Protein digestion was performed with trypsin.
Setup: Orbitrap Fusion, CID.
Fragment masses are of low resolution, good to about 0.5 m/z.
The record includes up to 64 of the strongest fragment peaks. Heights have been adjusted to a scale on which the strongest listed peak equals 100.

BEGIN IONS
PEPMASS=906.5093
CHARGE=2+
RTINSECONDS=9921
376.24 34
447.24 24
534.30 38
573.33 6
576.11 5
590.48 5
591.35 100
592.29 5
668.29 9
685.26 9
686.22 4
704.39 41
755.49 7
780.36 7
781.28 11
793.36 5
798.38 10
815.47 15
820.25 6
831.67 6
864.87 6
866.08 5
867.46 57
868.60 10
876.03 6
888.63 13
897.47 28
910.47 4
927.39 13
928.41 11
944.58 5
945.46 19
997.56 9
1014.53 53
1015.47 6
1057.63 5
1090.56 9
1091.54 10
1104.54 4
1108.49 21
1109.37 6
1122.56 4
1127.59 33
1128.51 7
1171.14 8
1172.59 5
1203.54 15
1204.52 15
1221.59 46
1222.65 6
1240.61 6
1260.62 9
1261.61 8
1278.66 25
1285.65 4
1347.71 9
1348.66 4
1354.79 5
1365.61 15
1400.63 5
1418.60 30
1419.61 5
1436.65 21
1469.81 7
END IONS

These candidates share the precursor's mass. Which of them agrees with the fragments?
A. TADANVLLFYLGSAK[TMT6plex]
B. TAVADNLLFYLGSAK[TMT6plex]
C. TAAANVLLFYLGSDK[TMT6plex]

B
Per candidate, the matched b and y ions number 18 for A, 20 for B and 3 for C.

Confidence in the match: 0.99
Fragment annotation: 376.24 is y1; 447.24 is y2; 534.30 is y3; 591.35 is y4; 704.39 is y5; 867.46 is y6; 1014.53 is y7; 1127.59 is y8; 1240.61 is y9; 1354.79 is y10; 1469.81 is y11; 685.26 is b7; 798.38 is b8; 945.46 is b9; 1108.49 is b10; 1221.59 is b11; 1278.66 is b12; 1365.61 is b13; 1436.65 is b14; 573.33 is y4-H2O; 997.56 is y7-NH3; 668.29 is b7-NH3; 780.36 is b8-H2O; 781.28 is b8-NH3; 927.39 is b9-H2O; 1090.56 is b10-H2O; 1091.54 is b10-NH3; 1203.54 is b11-H2O; 1204.52 is b11-NH3; 1260.62 is b12-H2O; 1347.71 is b13-H2O; 1418.60 is b14-H2O; 897.47 is parent-H2O++; 592.29 is y4 iso1; 686.22 is b7 iso1; 868.60 is y6 iso1; 1015.47 is y7 iso1; 1109.37 is b10 iso1; 1128.51 is y8 iso1